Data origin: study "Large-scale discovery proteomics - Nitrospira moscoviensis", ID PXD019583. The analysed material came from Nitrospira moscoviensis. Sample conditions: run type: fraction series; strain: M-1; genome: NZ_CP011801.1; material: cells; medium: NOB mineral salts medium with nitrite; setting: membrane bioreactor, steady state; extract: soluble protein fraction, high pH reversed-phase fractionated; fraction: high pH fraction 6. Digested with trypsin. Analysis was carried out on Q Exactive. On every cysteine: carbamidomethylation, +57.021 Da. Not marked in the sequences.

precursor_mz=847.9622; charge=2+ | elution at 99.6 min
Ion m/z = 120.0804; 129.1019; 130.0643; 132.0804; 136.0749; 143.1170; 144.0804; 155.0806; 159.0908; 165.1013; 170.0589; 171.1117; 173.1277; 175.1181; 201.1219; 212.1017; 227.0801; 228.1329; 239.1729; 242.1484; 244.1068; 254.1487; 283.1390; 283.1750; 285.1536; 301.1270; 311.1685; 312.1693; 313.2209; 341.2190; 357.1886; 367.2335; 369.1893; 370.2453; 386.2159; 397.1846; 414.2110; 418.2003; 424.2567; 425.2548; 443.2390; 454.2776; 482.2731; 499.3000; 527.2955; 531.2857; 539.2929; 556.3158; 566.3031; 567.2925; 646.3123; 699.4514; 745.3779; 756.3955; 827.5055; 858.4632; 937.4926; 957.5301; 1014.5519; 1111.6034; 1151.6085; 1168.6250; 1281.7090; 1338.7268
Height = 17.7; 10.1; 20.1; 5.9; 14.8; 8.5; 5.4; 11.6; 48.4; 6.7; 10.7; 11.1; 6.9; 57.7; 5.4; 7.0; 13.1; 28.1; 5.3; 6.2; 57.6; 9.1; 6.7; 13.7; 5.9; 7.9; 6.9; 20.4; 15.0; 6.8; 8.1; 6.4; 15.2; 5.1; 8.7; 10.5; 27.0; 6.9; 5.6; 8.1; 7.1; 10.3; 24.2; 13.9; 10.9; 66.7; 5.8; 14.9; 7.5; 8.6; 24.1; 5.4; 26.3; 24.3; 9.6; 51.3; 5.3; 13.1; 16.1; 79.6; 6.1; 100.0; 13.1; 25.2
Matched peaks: 143.1170 [int(GL-28)], 155.0806 [int(GP)], 159.0908 [W immonium], 171.1117 [int(GL)], 175.1181 [y1], 212.1017 [int(GPG)], 228.1329 [int(GLG)], 242.1484 [int(LQ)], 244.1068 [b2], 254.1487 [int(PGV)], 311.1685 [int(GPGV)], 341.2190 [int(GLGL)], 357.1886 [b3], 367.2335 [int(PGVL)], 386.2159 [a4], 414.2110 [b4], 418.2003 [y3], 499.3000 [a5], 527.2955 [b5], 531.2857 [y4], 566.3031 [b6-18], 646.3123 [y5], 745.3779 [y6], 858.4632 [y7], 957.5301 [y8], 1014.5519 [y9], 1111.6034 [y10], 1151.6085 [y11-17], 1168.6250 [y11], 1281.7090 [y12], 1338.7268 [y13]
Suggested sequence: WGLGLGPGVLVDLQDR
Assignment confidence: 0.99
Calculated monoisotopic mass: 1693.9152 Da
Intensity explained: 69%
Bonds covered: 13 of 15
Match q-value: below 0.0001
Precursor neutral mass: 1693.910 Da
Stretches of unproven order: W1-G2, Q14-D15